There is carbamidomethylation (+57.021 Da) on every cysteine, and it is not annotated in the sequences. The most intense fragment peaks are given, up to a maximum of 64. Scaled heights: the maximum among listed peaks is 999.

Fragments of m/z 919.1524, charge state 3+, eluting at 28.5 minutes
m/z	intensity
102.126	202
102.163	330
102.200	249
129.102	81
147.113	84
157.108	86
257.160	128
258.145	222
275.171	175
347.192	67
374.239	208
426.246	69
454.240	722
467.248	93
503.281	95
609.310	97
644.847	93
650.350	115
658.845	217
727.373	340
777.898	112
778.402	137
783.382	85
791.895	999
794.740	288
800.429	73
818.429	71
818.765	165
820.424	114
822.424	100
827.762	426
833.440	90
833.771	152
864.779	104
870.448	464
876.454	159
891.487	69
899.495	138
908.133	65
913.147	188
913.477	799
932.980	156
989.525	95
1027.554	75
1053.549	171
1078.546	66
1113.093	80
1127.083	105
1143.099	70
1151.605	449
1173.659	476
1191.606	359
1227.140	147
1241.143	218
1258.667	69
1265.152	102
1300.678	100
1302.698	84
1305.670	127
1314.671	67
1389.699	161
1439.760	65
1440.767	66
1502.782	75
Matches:
#1 RAPEPRPEFHVHEPGKLQFEVQK [98%]
Chemical formula: C125H191N37O34 | Share of listed intensity explained: 61% | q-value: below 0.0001 | Protein: Titin (TTN, Q8WZ42) | Location: 1941-1963 | Taxon: Homo sapiens | Residues the ladder does not order: R1-E4, P5-E8, F9-H10, P14-K16
Ion assignments:
102.126	202	unknown
102.163	330	unknown
102.200	249	unknown
129.102	81	y1-H2O
147.113	84	y1
157.108	86	unknown
257.160	128	y2-H2O
258.145	222	y2-NH3
275.171	175	y2
347.192	67	unknown
374.239	208	y3
426.246	69	a4
454.240	722	b4
467.248	93	b8++
503.281	95	y4
609.310	97	b10++
644.847	93	unknown
650.350	115	y5
658.845	217	b11++
727.373	340	b12++
777.898	112	unknown
778.402	137	y6
783.382	85	b13-NH3++
791.895	999	b13++
794.740	288	unknown
800.429	73	unknown
818.429	71	unknown
818.765	165	unknown
820.424	114	unknown
822.424	100	unknown
827.762	426	unknown
833.440	90	unknown
833.771	152	unknown
864.779	104	unknown
870.448	464	unknown
876.454	159	unknown
891.487	69	y7
899.495	138	unknown
908.133	65	unknown
913.147	188	precursor-H2O+++
913.477	799	precursor-NH3+++
932.980	156	b16++
989.525	95	b17++
1027.554	75	unknown
1053.549	171	b18++
1078.546	66	unknown
1113.093	80	unknown
1127.083	105	b19++
1143.099	70	y19-NH3++
1151.605	449	y19++
1173.659	476	y10
1191.606	359	b20++
1227.140	147	unknown
1241.143	218	b21++
1258.667	69	unknown
1265.152	102	unknown
1300.678	100	unknown
1302.698	84	y11
1305.670	127	unknown
1314.671	67	unknown
1389.699	161	unknown
1439.760	65	y12
1440.767	66	y12 13C
1502.782	75	unknown

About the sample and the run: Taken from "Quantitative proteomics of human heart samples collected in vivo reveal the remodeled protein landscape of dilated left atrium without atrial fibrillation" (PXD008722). Taxon: Homo sapiens. Sample details: material: right atrium biopsy; clinical group: mitral valve regurgitation; fraction: 6. Cleaved with trypsin. For these measurements the instrument was Q Exactive and fragmentation was done by HCD.